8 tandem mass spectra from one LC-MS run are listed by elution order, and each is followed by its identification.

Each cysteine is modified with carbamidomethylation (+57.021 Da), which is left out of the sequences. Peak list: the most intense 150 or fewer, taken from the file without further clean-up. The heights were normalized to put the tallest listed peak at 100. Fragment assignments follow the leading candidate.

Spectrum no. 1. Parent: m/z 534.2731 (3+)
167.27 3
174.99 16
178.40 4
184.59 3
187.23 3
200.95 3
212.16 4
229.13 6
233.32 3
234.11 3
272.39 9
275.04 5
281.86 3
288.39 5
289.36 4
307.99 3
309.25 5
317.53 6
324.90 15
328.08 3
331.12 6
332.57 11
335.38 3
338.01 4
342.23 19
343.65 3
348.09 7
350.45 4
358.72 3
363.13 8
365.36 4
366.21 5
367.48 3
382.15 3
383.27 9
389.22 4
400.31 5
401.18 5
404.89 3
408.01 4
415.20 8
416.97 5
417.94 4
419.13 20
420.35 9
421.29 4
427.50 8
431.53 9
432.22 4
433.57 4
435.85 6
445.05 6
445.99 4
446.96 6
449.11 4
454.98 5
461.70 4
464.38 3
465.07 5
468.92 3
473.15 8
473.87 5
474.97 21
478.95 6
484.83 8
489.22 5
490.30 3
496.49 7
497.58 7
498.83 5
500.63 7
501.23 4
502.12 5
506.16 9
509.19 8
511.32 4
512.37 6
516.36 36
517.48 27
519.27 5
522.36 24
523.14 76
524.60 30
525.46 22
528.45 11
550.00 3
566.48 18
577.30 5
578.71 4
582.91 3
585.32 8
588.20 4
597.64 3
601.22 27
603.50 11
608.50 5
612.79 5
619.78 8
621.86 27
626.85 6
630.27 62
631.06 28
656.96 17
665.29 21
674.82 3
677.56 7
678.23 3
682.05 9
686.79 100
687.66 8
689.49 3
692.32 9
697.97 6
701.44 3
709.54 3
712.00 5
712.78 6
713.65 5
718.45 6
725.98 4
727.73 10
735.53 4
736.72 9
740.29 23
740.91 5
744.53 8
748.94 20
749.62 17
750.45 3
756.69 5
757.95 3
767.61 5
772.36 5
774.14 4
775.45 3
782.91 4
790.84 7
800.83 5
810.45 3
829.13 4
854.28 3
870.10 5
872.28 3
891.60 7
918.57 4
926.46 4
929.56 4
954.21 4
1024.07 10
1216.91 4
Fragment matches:
- y1, 174.99
- y3, 401.18
- y5 or y10++, 601.22
- y12-H2O++, 692.32
- b8, 872.28
Ranked matches:
1. AQAEQESQQAEILR (confidence 90%)
Mods: none
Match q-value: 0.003
From protein: Flotillin (C8U37_10422, A0A2T5INH4)

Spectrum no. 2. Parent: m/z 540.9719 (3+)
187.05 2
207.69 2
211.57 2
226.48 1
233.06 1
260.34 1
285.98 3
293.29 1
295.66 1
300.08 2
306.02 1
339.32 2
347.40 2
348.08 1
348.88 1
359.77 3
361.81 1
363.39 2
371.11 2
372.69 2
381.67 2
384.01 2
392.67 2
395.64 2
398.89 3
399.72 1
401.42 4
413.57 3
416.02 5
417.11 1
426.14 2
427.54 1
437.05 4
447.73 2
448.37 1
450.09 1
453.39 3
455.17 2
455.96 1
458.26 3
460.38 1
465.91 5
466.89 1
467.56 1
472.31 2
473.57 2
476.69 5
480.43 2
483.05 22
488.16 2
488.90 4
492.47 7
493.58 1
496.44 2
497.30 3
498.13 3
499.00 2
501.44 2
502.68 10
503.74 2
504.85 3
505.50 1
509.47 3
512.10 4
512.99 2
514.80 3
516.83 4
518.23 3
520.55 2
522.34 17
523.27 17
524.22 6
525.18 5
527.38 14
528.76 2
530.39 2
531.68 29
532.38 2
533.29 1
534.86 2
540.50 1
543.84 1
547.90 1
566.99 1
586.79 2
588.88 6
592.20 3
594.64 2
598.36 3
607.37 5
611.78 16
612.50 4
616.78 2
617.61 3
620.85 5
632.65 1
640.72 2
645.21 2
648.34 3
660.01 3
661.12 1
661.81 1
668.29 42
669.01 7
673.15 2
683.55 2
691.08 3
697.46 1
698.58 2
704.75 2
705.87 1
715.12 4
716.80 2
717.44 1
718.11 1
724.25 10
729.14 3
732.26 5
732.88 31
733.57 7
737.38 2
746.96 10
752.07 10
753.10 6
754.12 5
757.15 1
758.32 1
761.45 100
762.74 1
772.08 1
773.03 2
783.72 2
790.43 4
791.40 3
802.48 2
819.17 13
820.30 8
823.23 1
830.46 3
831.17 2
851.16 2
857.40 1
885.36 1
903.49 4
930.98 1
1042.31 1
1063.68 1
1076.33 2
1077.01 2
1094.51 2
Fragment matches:
- y12-H2O+++, 483.05
- y4-H2O, 527.38
- y10++, 611.78
- y11++, 668.29
- y12-H2O++ or y12-NH3++, 724.25
- y12++, 732.88
- y13++, 761.45
Ranked matches:
1. VGEIYEGTVKRIEK (confidence 99%)
Mods: none
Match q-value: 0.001
From protein: Polyribonucleotide nucleotidyltransferase (pnp, A0A2T5IRH4)

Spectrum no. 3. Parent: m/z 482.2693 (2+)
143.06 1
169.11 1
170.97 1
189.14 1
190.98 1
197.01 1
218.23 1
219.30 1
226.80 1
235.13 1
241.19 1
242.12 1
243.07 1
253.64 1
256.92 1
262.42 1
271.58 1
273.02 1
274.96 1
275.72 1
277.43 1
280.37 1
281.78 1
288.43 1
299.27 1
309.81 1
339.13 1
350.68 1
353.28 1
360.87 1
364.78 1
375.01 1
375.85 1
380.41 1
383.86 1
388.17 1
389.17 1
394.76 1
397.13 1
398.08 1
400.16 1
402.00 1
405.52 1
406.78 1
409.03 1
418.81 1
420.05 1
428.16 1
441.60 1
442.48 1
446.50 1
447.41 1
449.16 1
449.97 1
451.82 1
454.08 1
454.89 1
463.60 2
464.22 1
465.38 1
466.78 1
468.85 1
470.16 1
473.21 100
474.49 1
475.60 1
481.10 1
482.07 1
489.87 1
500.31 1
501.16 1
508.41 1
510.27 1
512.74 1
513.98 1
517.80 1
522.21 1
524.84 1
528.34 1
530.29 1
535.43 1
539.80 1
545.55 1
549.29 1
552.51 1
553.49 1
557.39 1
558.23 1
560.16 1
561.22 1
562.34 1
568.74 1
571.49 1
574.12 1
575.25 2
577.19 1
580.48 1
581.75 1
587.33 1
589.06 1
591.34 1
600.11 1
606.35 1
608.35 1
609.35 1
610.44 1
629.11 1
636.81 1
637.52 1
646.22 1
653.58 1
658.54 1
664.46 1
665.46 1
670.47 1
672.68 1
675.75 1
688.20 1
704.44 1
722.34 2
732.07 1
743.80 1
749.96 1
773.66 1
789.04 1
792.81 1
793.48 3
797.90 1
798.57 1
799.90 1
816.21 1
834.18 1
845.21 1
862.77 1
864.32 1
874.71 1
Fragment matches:
- precursor-H2O++, 473.21
- y7, 793.48
Ranked matches:
1. VAAFEASIR (confidence 90%)
Mods: none
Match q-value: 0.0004
From protein: Phosphoglucomutase (C8U37_106131, A0A2T5IMG8)

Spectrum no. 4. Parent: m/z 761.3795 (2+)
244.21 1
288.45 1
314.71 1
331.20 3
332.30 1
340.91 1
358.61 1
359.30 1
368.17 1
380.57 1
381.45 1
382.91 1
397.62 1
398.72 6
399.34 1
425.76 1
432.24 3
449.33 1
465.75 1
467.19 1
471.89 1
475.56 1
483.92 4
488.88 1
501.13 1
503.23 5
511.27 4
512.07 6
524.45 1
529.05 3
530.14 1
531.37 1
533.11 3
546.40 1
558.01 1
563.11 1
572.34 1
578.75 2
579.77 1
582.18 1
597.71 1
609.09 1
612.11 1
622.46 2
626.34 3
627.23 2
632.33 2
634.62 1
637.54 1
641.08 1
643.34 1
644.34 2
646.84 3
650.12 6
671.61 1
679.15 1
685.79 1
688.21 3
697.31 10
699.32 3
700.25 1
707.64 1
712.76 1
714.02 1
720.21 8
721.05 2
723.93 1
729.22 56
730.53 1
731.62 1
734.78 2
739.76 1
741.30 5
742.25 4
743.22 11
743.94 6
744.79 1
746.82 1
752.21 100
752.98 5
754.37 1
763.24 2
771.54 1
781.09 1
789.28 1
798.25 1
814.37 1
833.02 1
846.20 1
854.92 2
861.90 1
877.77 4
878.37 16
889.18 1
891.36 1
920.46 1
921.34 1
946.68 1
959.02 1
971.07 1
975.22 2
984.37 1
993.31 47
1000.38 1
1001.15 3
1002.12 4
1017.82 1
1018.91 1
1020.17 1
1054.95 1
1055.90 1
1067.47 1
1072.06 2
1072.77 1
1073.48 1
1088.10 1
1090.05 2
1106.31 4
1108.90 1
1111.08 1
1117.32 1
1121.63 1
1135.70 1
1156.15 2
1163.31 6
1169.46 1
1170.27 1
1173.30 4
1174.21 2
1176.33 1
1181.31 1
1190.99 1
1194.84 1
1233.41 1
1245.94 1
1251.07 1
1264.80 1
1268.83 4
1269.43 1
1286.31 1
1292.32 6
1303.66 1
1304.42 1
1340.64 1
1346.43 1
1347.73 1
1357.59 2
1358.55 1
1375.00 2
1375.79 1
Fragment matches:
- y4, 432.24
- y5, 503.23
- b5-NH3, 512.07
- b5, 529.05
- b5 M+1, 530.14
- y12++, 646.84
- y6, 650.12
- y13++, 697.31
- precursor-H2O++, 752.21
- y8, 878.37
- y9-H2O, 975.22
- y9, 993.31
- b9-H2O, 1001.15
- b9-NH3, 1002.12
- y10, 1106.31
- b11-H2O, 1173.30
- y12, 1292.32
Ranked matches:
1. QTEGLDDLM(+15.99)ATLAK (confidence 99%)
Mods: oxidation on M9
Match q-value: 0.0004
From protein: Ferrous iron transport protein B (C8U37_10876, A0A2T5IL21)

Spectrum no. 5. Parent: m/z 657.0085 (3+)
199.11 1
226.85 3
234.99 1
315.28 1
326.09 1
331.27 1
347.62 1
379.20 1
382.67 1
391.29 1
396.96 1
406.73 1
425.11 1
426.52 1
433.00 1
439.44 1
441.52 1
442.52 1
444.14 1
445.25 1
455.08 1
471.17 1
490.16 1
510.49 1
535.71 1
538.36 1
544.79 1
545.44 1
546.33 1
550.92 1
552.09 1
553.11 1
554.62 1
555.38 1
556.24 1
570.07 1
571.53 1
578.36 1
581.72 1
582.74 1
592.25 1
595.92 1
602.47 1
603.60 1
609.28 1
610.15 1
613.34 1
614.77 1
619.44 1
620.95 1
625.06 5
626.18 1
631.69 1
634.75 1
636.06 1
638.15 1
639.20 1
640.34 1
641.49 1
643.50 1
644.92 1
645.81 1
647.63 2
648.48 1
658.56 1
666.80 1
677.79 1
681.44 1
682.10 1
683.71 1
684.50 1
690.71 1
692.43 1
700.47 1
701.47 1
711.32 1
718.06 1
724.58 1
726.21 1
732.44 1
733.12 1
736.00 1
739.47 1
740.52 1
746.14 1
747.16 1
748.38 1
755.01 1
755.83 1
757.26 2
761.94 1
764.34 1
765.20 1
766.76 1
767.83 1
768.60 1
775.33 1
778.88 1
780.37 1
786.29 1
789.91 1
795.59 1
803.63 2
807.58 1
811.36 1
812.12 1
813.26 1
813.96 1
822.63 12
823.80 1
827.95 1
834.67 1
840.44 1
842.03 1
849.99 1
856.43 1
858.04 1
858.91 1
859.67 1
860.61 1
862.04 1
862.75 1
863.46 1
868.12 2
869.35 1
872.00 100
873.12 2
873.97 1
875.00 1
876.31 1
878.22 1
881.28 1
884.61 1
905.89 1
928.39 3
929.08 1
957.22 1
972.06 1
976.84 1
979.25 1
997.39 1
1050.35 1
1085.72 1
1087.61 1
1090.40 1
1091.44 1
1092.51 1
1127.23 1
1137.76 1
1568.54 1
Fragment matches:
- y14++, 822.63
- y15++, 872.00
- y16++, 928.39
Ranked matches:
1. IIVDENGHPLDIYVTDR (confidence 90%)
Mods: none
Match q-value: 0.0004
From protein: Ribonuclease R (rnr, A0A2T5IN73)

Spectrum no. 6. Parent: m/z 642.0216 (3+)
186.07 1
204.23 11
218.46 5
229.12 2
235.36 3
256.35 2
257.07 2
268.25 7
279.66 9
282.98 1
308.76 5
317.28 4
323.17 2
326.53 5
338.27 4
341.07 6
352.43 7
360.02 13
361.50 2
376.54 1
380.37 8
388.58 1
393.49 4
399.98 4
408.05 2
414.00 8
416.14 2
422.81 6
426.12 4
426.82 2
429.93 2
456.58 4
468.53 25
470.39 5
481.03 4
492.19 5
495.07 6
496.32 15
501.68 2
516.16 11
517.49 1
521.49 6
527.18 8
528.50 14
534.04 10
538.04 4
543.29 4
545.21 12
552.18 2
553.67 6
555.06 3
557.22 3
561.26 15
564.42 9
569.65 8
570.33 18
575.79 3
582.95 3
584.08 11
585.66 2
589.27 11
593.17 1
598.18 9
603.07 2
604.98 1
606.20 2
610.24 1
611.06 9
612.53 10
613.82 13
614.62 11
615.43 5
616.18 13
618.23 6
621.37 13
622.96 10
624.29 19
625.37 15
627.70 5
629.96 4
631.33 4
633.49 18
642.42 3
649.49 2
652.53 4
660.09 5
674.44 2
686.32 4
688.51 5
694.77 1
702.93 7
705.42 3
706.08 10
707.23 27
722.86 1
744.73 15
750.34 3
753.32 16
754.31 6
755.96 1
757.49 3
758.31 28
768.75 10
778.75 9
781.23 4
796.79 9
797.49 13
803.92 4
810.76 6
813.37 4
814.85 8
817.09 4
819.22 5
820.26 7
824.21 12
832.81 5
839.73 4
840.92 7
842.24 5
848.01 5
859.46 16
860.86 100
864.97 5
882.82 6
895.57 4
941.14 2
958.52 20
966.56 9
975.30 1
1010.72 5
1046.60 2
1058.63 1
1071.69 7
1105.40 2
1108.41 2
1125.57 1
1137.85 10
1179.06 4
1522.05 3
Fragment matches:
- y2, 204.23
- y3, 317.28
- y5, 516.16
- b10++, 584.08
- a5, 621.37
- b5-H2O, 631.33
- y7, 758.31
- y14++ or b13++, 768.75
- y8, 859.46
- b15++, 860.86
- y9, 958.52
- b8, 966.56
Ranked matches:
1. KLFLM(+15.99)GIM(+15.99)VTQNQALGK (confidence 99%)
Mods: oxidation on M5 and oxidation on M8
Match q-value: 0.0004
From protein: Translation initiation factor IF-2 (infB, A0A2T5IKA0)

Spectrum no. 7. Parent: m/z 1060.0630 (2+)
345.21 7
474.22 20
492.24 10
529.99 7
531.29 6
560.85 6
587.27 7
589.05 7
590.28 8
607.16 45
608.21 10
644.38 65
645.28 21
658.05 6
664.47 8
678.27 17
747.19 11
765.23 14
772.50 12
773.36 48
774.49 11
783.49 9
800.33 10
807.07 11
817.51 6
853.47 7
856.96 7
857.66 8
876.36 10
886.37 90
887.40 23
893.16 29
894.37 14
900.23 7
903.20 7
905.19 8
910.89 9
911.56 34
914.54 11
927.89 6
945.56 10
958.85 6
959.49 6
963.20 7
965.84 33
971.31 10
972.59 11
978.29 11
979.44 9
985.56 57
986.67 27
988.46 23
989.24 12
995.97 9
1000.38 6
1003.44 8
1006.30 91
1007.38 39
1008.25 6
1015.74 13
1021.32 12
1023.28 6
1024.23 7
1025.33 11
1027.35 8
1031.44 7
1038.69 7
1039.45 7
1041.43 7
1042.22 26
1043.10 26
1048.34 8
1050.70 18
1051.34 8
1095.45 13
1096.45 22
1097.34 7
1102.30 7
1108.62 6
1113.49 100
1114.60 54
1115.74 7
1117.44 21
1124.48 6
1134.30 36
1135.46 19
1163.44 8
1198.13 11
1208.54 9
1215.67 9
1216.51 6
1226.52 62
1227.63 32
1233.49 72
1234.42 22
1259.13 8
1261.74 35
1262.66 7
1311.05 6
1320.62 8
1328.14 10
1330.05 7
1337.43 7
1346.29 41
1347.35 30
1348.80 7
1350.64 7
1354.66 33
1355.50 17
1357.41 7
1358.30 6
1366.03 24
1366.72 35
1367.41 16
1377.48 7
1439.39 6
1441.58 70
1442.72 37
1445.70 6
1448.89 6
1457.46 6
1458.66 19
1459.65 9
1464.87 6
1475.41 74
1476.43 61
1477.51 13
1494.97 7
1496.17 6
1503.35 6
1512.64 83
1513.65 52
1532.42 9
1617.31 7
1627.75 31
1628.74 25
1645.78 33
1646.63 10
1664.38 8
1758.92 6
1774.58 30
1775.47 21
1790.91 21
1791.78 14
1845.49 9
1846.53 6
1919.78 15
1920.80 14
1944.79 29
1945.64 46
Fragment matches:
- y3, 345.21
- y4, 474.22
- b4, 492.24
- y5, 587.27
- b5-H2O, 589.05
- b5-NH3, 590.28
- b5, 607.16
- b5 M+1, 608.21
- y6, 644.38
- y6 M+1, 645.28
- b6, 678.27
- b7-H2O, 747.19
- b7, 765.23
- y7, 773.36
- y7 M+1, 774.49
- b8-NH3, 876.36
- y8, 886.37
- y8 M+1, 887.40
- b8, 893.16
- y9, 985.56
- y9 M+1, 986.67
- b9-H2O, 988.46
- b9, 1006.30
- b9 M+1, 1007.38
- y10-H2O, 1095.45
- y10-NH3, 1096.45
- y10-NH3 M+1, 1097.34
- y10, 1113.49
- y10 M+1, 1114.60
- b10-NH3, 1117.44
- b10, 1134.30
- b10 M+1, 1135.46
- y11-H2O, 1208.54
- y11, 1226.52
- y11 M+1, 1227.63
- b11, 1233.49
- b11 M+1, 1234.42
- y12, 1354.66
- y12 M+1, 1355.50
- y13, 1441.58
- y13 M+1, 1442.72
- b13-H2O, 1457.46
- b13-NH3, 1458.66
- b13-NH3 M+1, 1459.65
- b13, 1475.41
- b13 M+1, 1476.43
- y14, 1512.64
- y14 M+1, 1513.65
- y15, 1627.75
- y15 M+1, 1628.74
- b15, 1645.78
- b15 M+1, 1646.63
- b16, 1774.58
- b16 M+1, 1775.47
- y16, 1790.91
- y16 M+1, 1791.78
- y17, 1919.78
- y17 M+1, 1920.80
- b18, 1944.79
Ranked matches:
1. AKEYDASQIQVLEGLEAVR (confidence 99%)
Mods: none
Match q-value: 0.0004
From protein: DNA gyrase subunit B (gyrB, A0A2T5IIJ3)

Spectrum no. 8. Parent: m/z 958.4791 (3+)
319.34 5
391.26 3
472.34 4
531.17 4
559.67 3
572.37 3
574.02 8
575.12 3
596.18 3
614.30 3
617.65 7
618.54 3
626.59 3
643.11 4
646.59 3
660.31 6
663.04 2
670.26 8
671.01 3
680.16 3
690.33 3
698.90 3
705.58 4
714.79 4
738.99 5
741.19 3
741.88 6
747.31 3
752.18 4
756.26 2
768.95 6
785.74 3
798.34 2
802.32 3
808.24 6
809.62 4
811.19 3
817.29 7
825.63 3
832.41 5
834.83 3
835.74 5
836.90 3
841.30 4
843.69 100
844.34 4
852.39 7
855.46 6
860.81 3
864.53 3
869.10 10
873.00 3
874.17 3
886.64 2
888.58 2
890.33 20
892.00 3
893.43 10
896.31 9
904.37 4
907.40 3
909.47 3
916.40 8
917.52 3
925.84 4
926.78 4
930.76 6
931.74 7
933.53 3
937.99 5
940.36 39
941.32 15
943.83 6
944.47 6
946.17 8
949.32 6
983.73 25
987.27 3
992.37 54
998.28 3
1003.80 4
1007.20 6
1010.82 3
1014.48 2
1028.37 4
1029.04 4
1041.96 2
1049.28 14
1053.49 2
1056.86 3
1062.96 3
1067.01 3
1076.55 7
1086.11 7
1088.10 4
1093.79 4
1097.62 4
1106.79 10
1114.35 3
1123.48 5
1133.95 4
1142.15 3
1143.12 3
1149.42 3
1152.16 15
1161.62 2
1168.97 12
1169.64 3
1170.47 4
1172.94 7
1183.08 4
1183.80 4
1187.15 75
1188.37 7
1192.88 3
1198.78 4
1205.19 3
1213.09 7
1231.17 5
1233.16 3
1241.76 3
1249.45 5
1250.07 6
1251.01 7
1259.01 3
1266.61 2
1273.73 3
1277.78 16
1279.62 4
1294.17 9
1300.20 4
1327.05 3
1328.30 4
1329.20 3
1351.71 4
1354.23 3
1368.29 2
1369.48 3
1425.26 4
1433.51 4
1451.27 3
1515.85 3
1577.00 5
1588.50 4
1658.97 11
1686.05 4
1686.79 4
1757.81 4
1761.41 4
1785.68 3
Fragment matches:
- y8, 832.41
- y16++, 843.69
- b8, 890.33
- y17++, 893.43
- y19-H2O++, 983.73
- y19++, 992.37
- y20++, 1049.28
- y16, 1686.79
Ranked matches:
1. VDGEYVLNPTVPQNEASDIELTVAGSR (confidence 90%)
Mods: none
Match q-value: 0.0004
From protein: Polyribonucleotide nucleotidyltransferase (pnp, A0A2T5IRH4)

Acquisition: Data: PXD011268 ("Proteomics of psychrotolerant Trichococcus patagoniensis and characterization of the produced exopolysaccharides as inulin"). Source species: Trichococcus patagoniensis. Sample conditions: strain: DSM 18806T; material: cells; treatment: growth at 0 °C; extract: French press lysate, in-gel tryptic digest; fraction: gel slice b. The digestion used trypsin. MS instrument: LTQ Orbitrap | fragmentation: CID. Expect fragment mass errors of up to 0.5 m/z.